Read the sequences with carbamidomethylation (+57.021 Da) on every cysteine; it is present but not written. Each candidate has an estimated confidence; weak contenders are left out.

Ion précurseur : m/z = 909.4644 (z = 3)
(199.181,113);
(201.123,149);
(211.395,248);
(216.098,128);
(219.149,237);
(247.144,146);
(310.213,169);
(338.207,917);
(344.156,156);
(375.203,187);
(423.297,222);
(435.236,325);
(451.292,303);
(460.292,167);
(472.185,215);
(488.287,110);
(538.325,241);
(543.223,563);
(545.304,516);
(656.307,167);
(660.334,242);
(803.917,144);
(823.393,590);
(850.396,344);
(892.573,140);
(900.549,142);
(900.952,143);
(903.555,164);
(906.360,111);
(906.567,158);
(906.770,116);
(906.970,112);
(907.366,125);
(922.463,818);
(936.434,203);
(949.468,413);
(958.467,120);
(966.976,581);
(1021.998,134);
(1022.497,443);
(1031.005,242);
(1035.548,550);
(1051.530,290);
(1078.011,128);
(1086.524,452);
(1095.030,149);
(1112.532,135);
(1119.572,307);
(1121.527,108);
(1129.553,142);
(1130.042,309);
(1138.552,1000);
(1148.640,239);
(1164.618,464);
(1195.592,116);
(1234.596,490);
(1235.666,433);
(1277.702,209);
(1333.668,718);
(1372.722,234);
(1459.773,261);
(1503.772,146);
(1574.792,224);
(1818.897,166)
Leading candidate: (pyro)-QLLLSQQNPDFSHSLIVYDLQER
How sure: very strong, 99%
Chemical formula: C122H188N32O39
Bond coverage: 15 of 22
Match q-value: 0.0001
Organism: Synechocystis sp.
Neutral mass: 2725.371 Da
Residues the ladder does not order: Q1-L3, P9-D10, F11-S12, L20-R23
Peak labels: internal LS (201.12), internal SQ (216.10), a3 (310.21), b3 (338.21), internal SQQ (344.16), a4 (423.30), b4 (451.29), b5 (538.33), y4 (545.30), y5 (660.33), y13++ (803.92), y6 (823.39), y15-H2O++ (900.95), y7 (922.46), y16-NH3++ (958.47), y16++ (966.98), y17-H2O++ (1022.00), y17-NH3++ (1022.50), y17++ (1031.01), y8 (1035.55), y18-NH3++ (1086.52), y18++ (1095.03), y19-H2O++ (1129.55), y19-NH3++ (1130.04), y19++ (1138.55), y9 (1148.64), y10 (1235.67), y11 (1372.72), y15 (1818.90)

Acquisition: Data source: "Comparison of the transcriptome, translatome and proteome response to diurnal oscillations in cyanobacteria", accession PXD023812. The sample material stems from Synechocystis sp. PCC 6803 substr. GT-I. Recorded for this sample: strain: PCC 6803 substrain GT-I; material: cells; medium: BG-11; setting: turbidostat photobioreactor, artificial day-night light regime, 7% CO2. Enzymatic digestion was performed using trypsin. For these measurements the instrument was Q Exactive HF and fragmentation was done by HCD.